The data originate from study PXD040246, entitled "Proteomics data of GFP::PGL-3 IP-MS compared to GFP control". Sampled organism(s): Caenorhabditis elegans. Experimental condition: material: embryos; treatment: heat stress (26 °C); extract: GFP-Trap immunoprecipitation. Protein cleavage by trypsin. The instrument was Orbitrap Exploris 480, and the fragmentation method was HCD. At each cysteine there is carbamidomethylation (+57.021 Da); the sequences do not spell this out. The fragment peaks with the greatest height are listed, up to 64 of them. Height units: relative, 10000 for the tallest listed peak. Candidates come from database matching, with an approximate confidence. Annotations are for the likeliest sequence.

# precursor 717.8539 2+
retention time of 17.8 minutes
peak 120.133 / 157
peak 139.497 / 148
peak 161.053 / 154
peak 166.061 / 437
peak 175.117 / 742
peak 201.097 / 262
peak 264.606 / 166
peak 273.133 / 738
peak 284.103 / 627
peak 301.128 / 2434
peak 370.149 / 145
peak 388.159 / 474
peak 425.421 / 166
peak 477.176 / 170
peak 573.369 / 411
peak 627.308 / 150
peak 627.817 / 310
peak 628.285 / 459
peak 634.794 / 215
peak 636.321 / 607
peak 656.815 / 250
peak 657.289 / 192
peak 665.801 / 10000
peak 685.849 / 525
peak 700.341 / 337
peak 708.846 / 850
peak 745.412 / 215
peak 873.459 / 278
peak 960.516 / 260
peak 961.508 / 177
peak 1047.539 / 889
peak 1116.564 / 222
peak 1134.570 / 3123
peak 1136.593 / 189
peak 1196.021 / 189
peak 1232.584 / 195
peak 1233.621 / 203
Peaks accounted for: {"y1": 175.117, "y5": 573.369, "y7": 745.412, "y9": 960.516, "y10": 1047.539, "y11": 1134.570, "y12^2+": 636.321, "b2": 301.128, "b3": 388.159, "y11-H2O": 1116.564, "y12-H2O^2+": 627.308, "y12-NH3^2+": 627.817, "b3-H2O": 370.149, "a2": 273.133, "parent-H2O^2+": 708.846}
Candidates, best first:
  YHSSSQGDVSVIR, probability 99%
Monoisotopic mass: 1433.6899 Da
Precursor error: +2.3 ppm
Matched intensity: 43%
Bonds covered: 7 of 12
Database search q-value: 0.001
Source protein: Exportin-T (xpo-3, W6RQY2)
Residues: 68-80
Taxon: Caenorhabditis elegans
Order not fixed by the main ion series: S5-Q6, G7-D8, V9-I12